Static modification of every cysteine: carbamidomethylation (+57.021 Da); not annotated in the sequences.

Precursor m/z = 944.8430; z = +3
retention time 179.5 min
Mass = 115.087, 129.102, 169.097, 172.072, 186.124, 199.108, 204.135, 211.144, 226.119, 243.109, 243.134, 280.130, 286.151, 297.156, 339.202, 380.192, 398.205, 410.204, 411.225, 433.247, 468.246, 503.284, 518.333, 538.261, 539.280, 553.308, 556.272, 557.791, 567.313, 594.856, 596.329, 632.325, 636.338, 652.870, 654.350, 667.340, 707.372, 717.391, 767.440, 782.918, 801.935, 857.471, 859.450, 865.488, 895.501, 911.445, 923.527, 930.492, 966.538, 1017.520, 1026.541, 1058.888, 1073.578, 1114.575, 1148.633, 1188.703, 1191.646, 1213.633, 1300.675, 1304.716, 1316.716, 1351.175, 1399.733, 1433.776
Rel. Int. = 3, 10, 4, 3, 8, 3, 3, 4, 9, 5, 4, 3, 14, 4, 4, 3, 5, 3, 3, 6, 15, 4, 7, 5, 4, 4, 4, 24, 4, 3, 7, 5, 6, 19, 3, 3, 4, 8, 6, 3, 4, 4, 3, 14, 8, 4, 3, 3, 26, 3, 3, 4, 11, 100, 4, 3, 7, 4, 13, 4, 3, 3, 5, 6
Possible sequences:
* [Carbamyl]-GGKPGLTIQAPQLEVSVPSANIEGLEGK - 0.99
Mods: carbamylation on the N-terminus
Formula: C123H206N34O42
Error: +1.5 ppm
Matched intensity: 71%
Bond coverage: 17 of 27
Protein match: Neuroblast differentiation-associated protein AHNAK (AHNAK, Q09666)
Location: 342-369
Species: Homo sapiens
Measured neutral mass: 2831.507 Da
Ions assigned:
* 204.135 = y2
* 503.284 = y5
* 632.325 = y6
* 859.450 = y8
* 930.492 = y9
* 1017.520 = y10
* 1114.575 = y11
* 557.791 = y11++
* 1213.633 = y12
* 1300.675 = y13
* 1399.733 = y14
* 286.151 = b3
* 553.308 = b6
* 767.440 = b8
* 895.501 = b9
* 966.538 = b10
* 1191.646 = b12
* 596.329 = b12++
* 652.870 = b13++
* 1433.776 = b14
* 717.391 = b14++
* 129.102 = y1-H2O
* 186.124 = y2-H2O
* 801.935 = b16-NH3++
* 169.097 = internal-AP
* 226.119 = internal-PQ
* 243.134 = internal-LE
* 297.156 = internal-QAP
* 339.202 = internal-PQL
* 468.246 = internal-PQLE
* 567.313 = internal-PQLEV
* 654.350 = internal-PQLEVS

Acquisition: organism=Homo sapiens. The peptides result from digestion with trypsin. Ion dissociation was performed by HCD.